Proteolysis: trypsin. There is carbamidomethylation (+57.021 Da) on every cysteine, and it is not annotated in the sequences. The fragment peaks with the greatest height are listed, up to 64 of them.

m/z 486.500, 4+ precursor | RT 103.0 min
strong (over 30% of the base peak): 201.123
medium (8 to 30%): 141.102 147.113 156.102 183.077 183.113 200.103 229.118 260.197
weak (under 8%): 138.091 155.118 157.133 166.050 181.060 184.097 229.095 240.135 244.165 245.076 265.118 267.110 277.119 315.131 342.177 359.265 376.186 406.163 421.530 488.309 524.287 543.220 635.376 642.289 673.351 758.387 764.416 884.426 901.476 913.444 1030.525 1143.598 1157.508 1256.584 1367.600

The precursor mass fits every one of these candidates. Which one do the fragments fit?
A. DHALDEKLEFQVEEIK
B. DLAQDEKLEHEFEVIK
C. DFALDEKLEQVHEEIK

Answer: B
Per candidate, the matched b and y ions number 2 for A, 11 for B and 2 for C.

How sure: 0.99
Fragment assignments:
147.113 y1+
260.197 y2+
359.265 y3+
488.309 y4+
635.376 y5+
764.416 y6+
901.476 y7+
1030.525 y8+
1143.598 y9+
758.387 y12++
229.118 b2+
201.123 a2+
200.103 internal AQ
245.076 internal DE
267.110 internal EH
277.119 internal EF
315.131 internal AQD
376.186 internal FEV
406.163 internal EFE
543.220 internal EHEF